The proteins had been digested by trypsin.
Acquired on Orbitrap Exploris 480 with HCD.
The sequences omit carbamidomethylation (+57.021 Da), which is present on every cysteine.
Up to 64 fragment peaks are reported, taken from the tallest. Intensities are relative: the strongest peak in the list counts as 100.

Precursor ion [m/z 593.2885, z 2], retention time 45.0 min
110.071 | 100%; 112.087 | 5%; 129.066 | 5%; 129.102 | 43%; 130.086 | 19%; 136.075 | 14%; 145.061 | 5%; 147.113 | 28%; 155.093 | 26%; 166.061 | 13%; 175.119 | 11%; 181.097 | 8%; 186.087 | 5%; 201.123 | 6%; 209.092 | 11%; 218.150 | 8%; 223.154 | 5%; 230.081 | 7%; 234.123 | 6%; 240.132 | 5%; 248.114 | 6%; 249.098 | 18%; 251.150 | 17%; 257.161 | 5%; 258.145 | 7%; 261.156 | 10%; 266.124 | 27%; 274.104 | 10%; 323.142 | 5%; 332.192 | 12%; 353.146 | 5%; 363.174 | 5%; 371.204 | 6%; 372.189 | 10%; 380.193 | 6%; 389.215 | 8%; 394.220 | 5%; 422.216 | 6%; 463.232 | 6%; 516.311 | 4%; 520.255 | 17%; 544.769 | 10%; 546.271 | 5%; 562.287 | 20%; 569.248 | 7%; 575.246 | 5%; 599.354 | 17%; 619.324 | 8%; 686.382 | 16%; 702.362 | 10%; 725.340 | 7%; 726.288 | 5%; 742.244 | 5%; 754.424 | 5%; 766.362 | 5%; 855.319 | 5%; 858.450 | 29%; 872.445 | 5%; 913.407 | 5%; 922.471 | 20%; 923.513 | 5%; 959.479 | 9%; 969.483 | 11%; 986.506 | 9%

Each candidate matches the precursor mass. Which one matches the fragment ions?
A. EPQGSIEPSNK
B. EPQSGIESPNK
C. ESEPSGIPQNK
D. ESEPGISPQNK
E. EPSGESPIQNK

Answer E: EPSGESPIQNK. Counting the matched b and y ions gives 3 for A, 3 for B, 5 for C, 5 for D and 7 for E.

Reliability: 99%
Peak labels: 129.102 = y1-18, 147.113 = y1, 130.086 = y1-17, 599.354 = y5, 520.255 = y10-17^2, 686.382 = y6, 209.092 = b2-18, 274.104 = SGE internal, 261.156 = y2, 372.189 = y3-17, 959.479 = y9, 389.215 = y3, 371.204 = y3-18, 353.146 = b4-18, 872.445 = y8
Probable second peptide in the scan: IHEGCEEPATHNALAK (3+), giving 218.150 = y2, 251.150 = b2, 380.193 = b3, 516.311 = y5, 726.288 = b6, 754.424 = y7